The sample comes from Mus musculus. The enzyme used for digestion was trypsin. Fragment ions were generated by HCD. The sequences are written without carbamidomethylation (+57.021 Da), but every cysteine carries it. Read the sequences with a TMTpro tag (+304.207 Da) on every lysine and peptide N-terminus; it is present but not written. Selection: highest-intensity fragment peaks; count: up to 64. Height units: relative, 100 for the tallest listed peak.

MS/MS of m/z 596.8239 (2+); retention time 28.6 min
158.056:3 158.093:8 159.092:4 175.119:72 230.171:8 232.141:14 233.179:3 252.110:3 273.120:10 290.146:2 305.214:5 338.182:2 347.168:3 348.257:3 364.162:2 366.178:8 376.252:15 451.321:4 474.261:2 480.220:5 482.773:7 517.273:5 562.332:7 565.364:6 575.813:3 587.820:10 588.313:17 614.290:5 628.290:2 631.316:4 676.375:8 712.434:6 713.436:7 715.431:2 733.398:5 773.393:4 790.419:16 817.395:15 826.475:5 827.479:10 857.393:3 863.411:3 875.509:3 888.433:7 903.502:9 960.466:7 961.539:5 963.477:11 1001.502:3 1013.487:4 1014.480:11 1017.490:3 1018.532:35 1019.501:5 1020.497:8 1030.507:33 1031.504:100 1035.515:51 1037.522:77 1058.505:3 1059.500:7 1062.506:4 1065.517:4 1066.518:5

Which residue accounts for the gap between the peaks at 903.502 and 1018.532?
The gap equals 115.030 and corresponds to aspartate (D), which has a residue mass of 115.027.

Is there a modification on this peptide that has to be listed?
None to report.

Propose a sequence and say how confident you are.
AWNGGLDR
Estimated confidence: confident

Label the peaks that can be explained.
y1-NH3 158.093, W immonium 159.092, y1 175.119, y2-NH3 273.120, y2 290.146, intact tag 305.214, a1 348.257, b1 376.252, y5 517.273, b2 562.332, precursor-H2O++ 587.820, precursor-NH3++ 588.313, y6-NH3 614.290, y6 631.316, b3 676.375, b4 733.398, b5-NH3 773.393, b5 790.419, y7 817.395, a6 875.509, b6 903.502, b7-NH3 1001.502, b7 1018.532